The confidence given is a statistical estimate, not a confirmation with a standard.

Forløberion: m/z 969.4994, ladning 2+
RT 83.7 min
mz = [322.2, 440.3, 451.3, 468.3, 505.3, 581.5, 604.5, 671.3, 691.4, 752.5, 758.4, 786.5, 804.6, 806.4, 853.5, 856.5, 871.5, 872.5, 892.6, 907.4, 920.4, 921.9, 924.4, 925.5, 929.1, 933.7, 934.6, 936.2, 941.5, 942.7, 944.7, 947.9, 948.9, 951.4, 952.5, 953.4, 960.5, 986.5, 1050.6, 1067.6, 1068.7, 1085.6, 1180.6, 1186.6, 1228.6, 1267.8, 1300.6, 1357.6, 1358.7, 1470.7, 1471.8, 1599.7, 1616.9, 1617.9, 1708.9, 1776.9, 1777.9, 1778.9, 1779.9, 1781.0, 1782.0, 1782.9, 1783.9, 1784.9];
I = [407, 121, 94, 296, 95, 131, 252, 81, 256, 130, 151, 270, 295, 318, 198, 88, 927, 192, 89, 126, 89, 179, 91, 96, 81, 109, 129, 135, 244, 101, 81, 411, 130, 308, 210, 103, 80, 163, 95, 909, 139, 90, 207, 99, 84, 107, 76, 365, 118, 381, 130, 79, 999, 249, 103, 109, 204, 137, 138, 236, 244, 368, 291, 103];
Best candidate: [TMTpro]-YLGNTVDLSSFDFR
Certainty: firm, 99%
PTMs: a TMTpro tag on the N-terminus
Theoretical neutral mass: 1936.9855 Da
Precursor mass error: -0.7 ppm
Explained intensity: 53%
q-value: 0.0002
Protein: Methyl-CpG-binding domain protein 2 (MBD2, Q9UBB5)
Residues: 196-209
Stretches of unproven order: S10-D12, F13-R14
Peak labels: 1616.9 b(12), 871.5 y(7), 1067.6 b(7), 322.2 y(2), 1470.7 y(13), 1357.6 y(12), 468.3 b(1), 1617.9 b(12) M+1, 1180.6 b(8), 853.5 b(5), 872.5 y(7) M+1, 986.5 y(8), 758.4 y(6), 1068.7 b(7) M+1, 581.5 b(2), 752.5 b(4), 1471.8 y(13) M+1, 934.6 b(6)-18, 440.3 a(1), 1358.7 y(12) M+1, 1267.8 b(9), 1186.6 y(10), 1050.6 b(7)-17, 1085.6 y(9), 671.3 y(5), 960.5 parent-18^2+, 1599.7 b(12)-17, 1300.6 y(11)

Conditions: organism=Homo sapiens. Recorded for this sample: material: retina (macular punch inferior to fovea); mixed in multiplex: post-mortem interval 12 h and 18 h, 7 donors; fraction: high pH fraction 29% acetonitrile. Enzymatic digestion was performed using trypsin. Acquisition details: instrument Orbitrap Eclipse, fragmentation CID. Fragment m/z values are accurate only to about 0.5.